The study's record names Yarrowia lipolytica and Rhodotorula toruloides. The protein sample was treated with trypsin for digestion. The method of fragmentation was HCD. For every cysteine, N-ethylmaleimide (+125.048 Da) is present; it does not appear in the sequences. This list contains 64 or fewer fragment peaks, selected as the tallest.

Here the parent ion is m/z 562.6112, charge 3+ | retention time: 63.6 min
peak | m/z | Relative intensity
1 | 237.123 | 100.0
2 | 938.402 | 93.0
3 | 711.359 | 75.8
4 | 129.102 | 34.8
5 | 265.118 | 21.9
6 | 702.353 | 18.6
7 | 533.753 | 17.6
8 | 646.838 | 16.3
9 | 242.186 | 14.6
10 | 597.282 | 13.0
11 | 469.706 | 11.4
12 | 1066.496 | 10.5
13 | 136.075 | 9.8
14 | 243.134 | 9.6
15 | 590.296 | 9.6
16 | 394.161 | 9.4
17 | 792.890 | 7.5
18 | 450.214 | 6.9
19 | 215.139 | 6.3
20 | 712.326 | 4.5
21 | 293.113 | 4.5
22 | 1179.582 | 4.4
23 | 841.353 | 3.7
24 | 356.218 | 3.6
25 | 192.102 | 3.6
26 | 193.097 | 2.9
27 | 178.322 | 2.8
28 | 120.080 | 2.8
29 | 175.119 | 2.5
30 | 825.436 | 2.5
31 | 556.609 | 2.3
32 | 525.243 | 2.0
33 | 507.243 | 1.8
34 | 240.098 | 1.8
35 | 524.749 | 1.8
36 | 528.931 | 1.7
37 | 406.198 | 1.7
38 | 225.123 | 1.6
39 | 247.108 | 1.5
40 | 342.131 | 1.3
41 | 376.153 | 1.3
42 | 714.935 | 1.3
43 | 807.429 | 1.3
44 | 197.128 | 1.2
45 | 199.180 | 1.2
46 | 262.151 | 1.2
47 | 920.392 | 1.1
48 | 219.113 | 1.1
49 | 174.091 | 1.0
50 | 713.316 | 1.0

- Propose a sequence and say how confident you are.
  TYEILKPEDFGMSR
Reliability: 99%
Also possible: none found

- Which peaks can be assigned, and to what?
  175.119 = y1, 262.151 = y2, 450.214 = y4, 597.282 = y5, 841.353 = y7, 938.402 = y8, 469.706 = y8 2+, 1066.496 = y9, 533.753 = y9 2+, 1179.582 = y10, 590.296 = y10 2+, 646.838 = y11 2+, 711.359 = y12 2+, 792.890 = y13 2+, 528.931 = y13 3+, 265.118 = b2, 394.161 = b3, 507.243 = b4, 920.392 = y8-H2O, 524.749 = y9-H2O 2+, 525.243 = y9-NH3 2+, 702.353 = y12-H2O 2+, 247.108 = b2-H2O, 376.153 = b3-H2O, 237.123 = a2, 556.609 = parent-H2O 3+, 215.139 = EI-CO internal, 225.123 = EI-H2O internal, 242.186 = LK internal, 243.134 = EI internal, 293.113 = YE internal, 342.131 = PED internal, 356.218 = EIL internal, 406.198 = YEI internal, 120.080 = immonium F, 136.075 = immonium Y